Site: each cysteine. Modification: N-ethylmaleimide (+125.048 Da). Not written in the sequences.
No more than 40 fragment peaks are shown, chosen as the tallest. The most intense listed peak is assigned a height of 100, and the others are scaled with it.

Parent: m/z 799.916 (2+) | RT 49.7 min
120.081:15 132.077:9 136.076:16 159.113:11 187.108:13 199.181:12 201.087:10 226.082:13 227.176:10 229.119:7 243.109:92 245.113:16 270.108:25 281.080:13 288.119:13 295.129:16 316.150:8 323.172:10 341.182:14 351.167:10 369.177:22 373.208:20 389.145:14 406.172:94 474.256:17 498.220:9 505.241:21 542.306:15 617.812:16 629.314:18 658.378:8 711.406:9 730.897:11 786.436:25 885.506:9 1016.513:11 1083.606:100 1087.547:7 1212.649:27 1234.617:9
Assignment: EASVEPTVGAAITPEK
Probability: 0.99
Alternatives: none found
Elemental formula: C69H115N17O26; Matched intensity: 40%; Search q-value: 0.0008; Source protein: Protein F37C4.5 (F37C4.5, O44400); Residues: 505-520; Protein's organism: Caenorhabditis elegans; Observed mass: 1597.817 Da; Termini: one end was not made by the enzyme
Annotated peaks: b2 = 201.087; b3-H2O = 270.108; b3 = 288.119; int SVE = 316.150; b4-H2O = 369.177; y3 = 373.208; y4 = 474.256; b5-H2O = 498.220; y11++ = 542.306; y6 = 658.378; y7-H2O = 711.406; y8 = 786.436; y9 = 885.506; y11 = 1083.606; y12 = 1212.649

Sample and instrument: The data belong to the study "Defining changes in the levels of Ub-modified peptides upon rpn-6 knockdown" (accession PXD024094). Source species: Caenorhabditis elegans. Experimental condition: material: whole worms; genotype: wild type; time: day 5 of adulthood; extract: diGly (K-ε-GG) peptide enrichment; treatment: vector RNAi (control). Digestion enzyme: trypsin. Instrument used: Q Exactive HF. Fragmentation used: HCD.